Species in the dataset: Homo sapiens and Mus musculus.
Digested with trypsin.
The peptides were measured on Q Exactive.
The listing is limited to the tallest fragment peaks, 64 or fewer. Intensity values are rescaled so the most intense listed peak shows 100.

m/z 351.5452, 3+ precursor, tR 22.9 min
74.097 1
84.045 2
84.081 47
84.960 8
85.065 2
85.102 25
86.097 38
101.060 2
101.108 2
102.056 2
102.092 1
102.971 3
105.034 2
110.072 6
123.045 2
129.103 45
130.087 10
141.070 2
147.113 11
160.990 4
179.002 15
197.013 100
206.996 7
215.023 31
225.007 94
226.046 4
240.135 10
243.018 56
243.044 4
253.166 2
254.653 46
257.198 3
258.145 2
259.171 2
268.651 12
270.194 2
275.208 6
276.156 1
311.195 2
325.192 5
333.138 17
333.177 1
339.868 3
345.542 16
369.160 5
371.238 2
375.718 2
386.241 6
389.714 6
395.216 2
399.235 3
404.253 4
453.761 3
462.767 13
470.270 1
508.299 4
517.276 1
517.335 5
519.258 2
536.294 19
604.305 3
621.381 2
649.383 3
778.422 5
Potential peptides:
  IREHLEKK - 99%
Mods: none; Theoretical neutral mass: 1051.6138 Da; Error: -0.1 ppm; Bond coverage: 7 of 7; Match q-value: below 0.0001; Residues the ladder does not order: none
Peak assignments:
Imm-K-NH3 84.081
y1-H2O 129.103
Imm-L/I 86.097
b4 536.294
prec-H2O+++ 345.542
b4++ 268.651
y1 147.113
y1-NH3 130.087
y2 275.208
b6++ 389.714
y3-H2O 386.241
Imm-H 110.072
b6 778.422
y4 517.335
b5++ 325.192
y3 404.253
a4 508.299
b5 649.383
b7++ 453.761
b3 399.235
y2-H2O 257.198
b2-NH3 253.166
Imm-E 102.056
y4++ 259.171
b2 270.194
Imm-K 101.108
Imm-E-H2O 84.045
a5 621.381
a3 371.238
y7++ 470.270